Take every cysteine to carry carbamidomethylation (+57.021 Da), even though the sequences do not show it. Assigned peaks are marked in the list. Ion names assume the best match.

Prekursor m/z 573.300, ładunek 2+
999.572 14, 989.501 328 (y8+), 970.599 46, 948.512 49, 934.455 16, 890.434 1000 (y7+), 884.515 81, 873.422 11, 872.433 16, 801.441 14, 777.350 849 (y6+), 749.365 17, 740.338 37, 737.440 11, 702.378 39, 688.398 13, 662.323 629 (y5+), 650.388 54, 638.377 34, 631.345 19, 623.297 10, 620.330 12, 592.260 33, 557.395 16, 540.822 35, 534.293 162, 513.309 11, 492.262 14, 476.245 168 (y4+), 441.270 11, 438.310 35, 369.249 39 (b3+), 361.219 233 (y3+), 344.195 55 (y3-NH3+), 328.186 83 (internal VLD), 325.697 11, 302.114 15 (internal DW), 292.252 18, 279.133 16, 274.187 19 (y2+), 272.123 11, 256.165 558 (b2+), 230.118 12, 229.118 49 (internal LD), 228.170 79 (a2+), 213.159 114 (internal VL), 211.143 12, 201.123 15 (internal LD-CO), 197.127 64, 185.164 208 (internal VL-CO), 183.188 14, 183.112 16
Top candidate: (carb)-LVLDWDSVR
Posterior probability: 0.99
Alternatives: none found
Mods: carbamylation on the N-terminus | Molecular formula: C51H80N14O16 | Monoisotopic mass: 1144.5877 Da | From protein: Rho GTPase-activating protein 17 (ARHGAP17, Q68EM7) | Position in protein: 144-152 | Taxon: Homo sapiens | Order taken from the database: V8-R9

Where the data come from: Species: Homo sapiens. The sample: strain: BT-474; material: cultured breast cancer cells; extract: full proteome, hydrophilic strong anion exchange fractionation; fraction: 18. Proteins were subjected to digestion with trypsin. MS/MS fragmentation: HCD.